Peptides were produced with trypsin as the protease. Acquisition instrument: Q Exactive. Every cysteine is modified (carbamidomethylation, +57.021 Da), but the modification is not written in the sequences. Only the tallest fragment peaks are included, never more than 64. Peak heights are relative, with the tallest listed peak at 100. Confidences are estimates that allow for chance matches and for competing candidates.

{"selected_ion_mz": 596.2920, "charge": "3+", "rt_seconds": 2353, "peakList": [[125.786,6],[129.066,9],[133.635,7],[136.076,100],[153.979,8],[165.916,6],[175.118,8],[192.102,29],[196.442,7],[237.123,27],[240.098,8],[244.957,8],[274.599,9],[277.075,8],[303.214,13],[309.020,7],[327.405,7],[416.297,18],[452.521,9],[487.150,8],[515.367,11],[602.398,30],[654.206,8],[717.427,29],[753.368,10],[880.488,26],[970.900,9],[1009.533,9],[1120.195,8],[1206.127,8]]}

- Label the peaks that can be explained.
  136.076 = imm Y | 237.123 = a(2)+ | 303.214 = y(2)+ | 416.297 = y(3)+ | 515.367 = y(4)+ | 602.398 = y(5)+ | 717.427 = y(6)+ | 753.368 = y(12)-NH3++ | 880.488 = y(7)+ | 1009.533 = y(8)+

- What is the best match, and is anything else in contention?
  YTQQQEEYDSVLRK
Reliability: confident, 99%

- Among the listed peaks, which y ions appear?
  y2, y3, y4, y5, y6, y7 and y8.